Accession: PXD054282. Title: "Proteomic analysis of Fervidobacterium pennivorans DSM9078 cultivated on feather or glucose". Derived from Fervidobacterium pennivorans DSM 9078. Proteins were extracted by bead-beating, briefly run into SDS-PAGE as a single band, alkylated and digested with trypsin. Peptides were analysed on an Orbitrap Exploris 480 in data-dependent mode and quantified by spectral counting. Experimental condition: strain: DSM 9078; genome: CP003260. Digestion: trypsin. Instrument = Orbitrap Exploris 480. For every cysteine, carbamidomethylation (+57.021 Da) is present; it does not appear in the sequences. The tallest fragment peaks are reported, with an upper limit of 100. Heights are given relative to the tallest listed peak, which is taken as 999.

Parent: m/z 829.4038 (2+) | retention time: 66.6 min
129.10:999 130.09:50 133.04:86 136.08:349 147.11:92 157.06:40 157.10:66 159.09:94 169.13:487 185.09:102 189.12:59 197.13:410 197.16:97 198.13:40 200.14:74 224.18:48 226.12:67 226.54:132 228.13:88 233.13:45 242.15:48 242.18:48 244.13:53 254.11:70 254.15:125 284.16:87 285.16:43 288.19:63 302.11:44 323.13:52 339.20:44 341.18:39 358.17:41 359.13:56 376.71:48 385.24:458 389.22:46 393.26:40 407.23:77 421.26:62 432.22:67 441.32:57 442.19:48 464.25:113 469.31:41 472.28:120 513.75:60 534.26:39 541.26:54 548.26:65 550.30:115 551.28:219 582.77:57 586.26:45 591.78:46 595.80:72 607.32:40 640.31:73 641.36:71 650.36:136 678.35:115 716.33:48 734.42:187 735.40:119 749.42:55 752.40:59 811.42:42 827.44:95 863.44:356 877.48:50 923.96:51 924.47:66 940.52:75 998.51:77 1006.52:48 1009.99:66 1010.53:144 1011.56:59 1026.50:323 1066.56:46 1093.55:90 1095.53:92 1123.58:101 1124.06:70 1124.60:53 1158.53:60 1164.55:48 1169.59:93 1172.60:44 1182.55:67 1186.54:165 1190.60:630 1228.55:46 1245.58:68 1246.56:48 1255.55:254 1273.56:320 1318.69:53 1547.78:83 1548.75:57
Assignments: 133.04 [imm. C(cam)]; 136.08 [imm. Y]; 189.12 [y2]; 254.15 [int PVG]; 284.16 [int SPV]; 288.19 [y3]; 341.18 [int SPVG]; 385.24 [y4]; 393.26 [a4]; 421.26 [b4]; 432.22 [b9++]; 513.75 [b10++]; 550.30 [b5]; 607.32 [b6]; 678.35 [b7]; 863.44 [b9]; 998.51 [a10]; 1026.50 [b10]; 1158.53 [a11]; 1186.54 [b11]; 1255.55 [b12-H2O]; 1273.56 [b12]
Ranking:
1. LGLHEGAGQYCSPVGL (99%)
PTMs: only the fixed ones
Chemical formula: C72H112N20O23S
Precursor error: +0.0 ppm
Share of listed intensity explained: 30%
Measured neutral mass: 1656.793 Da
Peptide ends: one end was not made by the enzyme
Order not fixed by the main ion series: L1-H4, G8-Q9, G15-L16